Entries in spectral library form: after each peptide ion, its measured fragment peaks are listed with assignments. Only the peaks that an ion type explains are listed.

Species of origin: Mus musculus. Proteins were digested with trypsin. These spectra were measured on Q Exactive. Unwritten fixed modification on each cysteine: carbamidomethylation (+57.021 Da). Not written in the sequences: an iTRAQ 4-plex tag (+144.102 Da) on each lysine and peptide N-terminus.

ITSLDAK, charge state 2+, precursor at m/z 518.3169
[
145.108 46 intact tag
201.123 1 internal SL
230.198 9 a(1)+
258.193 11 b(1)+
291.215 100 y(1)+
359.242 3 b(2)+
362.252 74 y(2)+
417.198 2 internal TSLD
418.278 1 a(3)+
428.262 6 b(3)-H2O+
446.274 6 b(3)+
477.279 15 y(3)+
541.348 4 b(4)-H2O+
590.362 8 y(4)+
674.385 13 b(5)+
677.396 14 y(5)+
760.436 3 y(6)-H2O+
778.444 33 y(6)+
]
Reliability: near certain

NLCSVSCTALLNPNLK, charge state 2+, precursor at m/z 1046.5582
[
145.108 19 intact tag
212.103 22 internal NP
228.134 3 internal LN
231.157 5 a(1)+
248.070 5 internal CS
259.152 52 b(1)+
286.176 5 internal TAL
291.214 52 y(1)+
326.148 3 internal NPN
344.241 8 a(2)+
372.236 29 b(2)+
404.299 40 y(2)+
420.153 4 internal SCTA
439.229 5 internal LNPN
501.313 11 y(3)-NH3+
504.271 19 a(3)+
518.340 14 y(3)+
532.267 26 b(3)+
591.303 10 a(4)+
597.383 9 y(4)-H2O+
598.372 8 y(4)-NH3+
601.288 36 b(4)-H2O+
615.395 100 y(4)+
619.300 26 b(4)+
690.373 10 a(5)+
700.358 18 b(5)-H2O+
712.411 7 y(5)-NH3+
718.366 19 b(5)+
729.439 18 y(5)+
787.388 11 b(6)-H2O+
805.400 18 b(6)+
842.522 8 y(6)+
937.439 4 a(7)+
947.417 5 b(7)-H2O+
965.429 5 b(7)+
1048.470 6 b(8)-H2O+
1066.475 7 b(8)+
1119.500 9 b(9)-H2O+
1137.514 9 b(9)+
1250.600 5 b(10)+
]
Reliability: near certain

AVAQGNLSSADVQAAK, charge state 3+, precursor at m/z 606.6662
[
145.109 16 intact tag
159.077 7 internal SA
172.072 7 internal GN
200.103 5 internal AQ
216.146 12 b(1)+
228.134 7 internal NL
274.103 14 internal SAD
287.220 7 a(2)+
291.215 65 y(1)+
315.215 28 b(2)+
345.225 8 y(2)-NH3+
358.257 5 a(3)+
361.136 10 internal SSAD
362.252 73 y(2)+
386.252 49 b(3)+
416.262 10 y(3)-NH3+
433.289 73 y(3)+
486.316 7 a(4)+
514.311 46 b(4)+
543.337 16 y(4)-H2O+
544.321 41 y(4)-NH3+
561.348 30 y(4)+
571.332 28 b(5)+
657.380 13 a(6)+
660.417 19 y(5)+
668.349 6 b(6)-NH3+
685.375 100 b(6)+
770.466 5 a(7)+
775.444 18 y(6)+
798.461 24 b(7)+
846.481 7 y(7)+
867.482 7 b(8)-H2O+
885.493 6 b(8)+
933.513 10 y(8)+
954.513 5 b(9)-H2O+
1020.545 8 y(9)+
1158.588 11 b(11)+
]
Reliability: very likely

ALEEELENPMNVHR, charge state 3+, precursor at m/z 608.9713
[
102.055 19 immonium E
110.071 24 immonium H
145.108 36 intact tag
158.092 8 y(1)-NH3+
175.119 57 y(1)+
188.150 15 a(1)+
216.145 29 b(1)+
243.134 7 internal LE
295.152 7 y(2)-NH3+
312.177 11 y(2)+
329.230 17 b(2)+
343.144 9 internal NPM
377.195 13 y(6)++
411.246 10 y(3)+
458.273 36 b(3)+
525.288 37 y(4)+
587.316 50 b(4)+
656.329 28 y(5)+
688.364 11 a(5)+
716.358 100 b(5)+
736.352 8 y(6)-NH3+
753.382 74 y(6)+
829.444 24 b(6)+
850.395 8 y(7)-NH3+
867.425 21 y(7)+
958.477 13 b(7)+
996.468 9 y(8)+
]
Reliability: near certain

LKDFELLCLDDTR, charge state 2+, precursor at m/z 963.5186
[
112.087 2 immonium R-NH3
145.109 19 intact tag
158.092 8 y(1)-NH3+
175.119 20 y(1)+
246.127 6 internal LC-CO
258.194 4 b(1)+
259.140 7 y(2)-NH3+
274.122 3 internal LC
276.166 100 y(2)+
374.165 3 y(3)-NH3+
388.232 5 internal KD
389.149 2 internal CLD
391.193 15 y(3)+
502.397 5 a(2)+
517.809 6 b(6)++
530.389 6 b(2)+
645.419 26 b(3)+
664.343 3 internal KDFE
762.310 2 y(6)-NH3+
764.491 4 a(4)+
779.336 3 y(6)+
792.483 9 b(4)+
892.417 4 y(7)+
893.536 6 a(5)+
921.527 28 b(5)+
1005.504 4 y(8)+
1006.507 5 y(8)+ isotope
1006.616 4 a(6)+
1034.615 13 b(6)+
1147.696 5 b(7)+
1281.614 11 y(10)+
1396.642 6 y(11)+
]
Reliability: near certain

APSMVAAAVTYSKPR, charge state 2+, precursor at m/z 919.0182
[
145.109 100 intact tag
167.081 8 internal PS-H2O
175.119 29 y(1)+
185.092 17 internal PS
188.151 34 a(1)+
216.145 42 b(1)+
272.172 18 y(2)+
298.122 22 internal PSM-H2O
316.132 23 internal PSM
372.234 10 a(3)+
382.220 23 b(3)-H2O+
400.231 33 b(3)+
415.201 13 internal PSMV
486.239 8 internal PSMVA
503.277 20 a(4)+
513.263 24 b(4)-H2O+
531.269 42 b(4)+
544.363 8 y(3)+
630.340 19 b(5)+
631.400 12 y(4)+
701.377 18 b(6)+
772.417 14 b(7)+
794.459 18 y(5)+
895.512 26 y(6)+
994.584 21 y(7)+
1065.617 42 y(8)+
1136.656 54 y(9)+
1207.691 63 y(10)+
1306.761 26 y(11)+
1524.822 11 y(13)+
1621.883 72 y(14)+
]
Reliability: near certain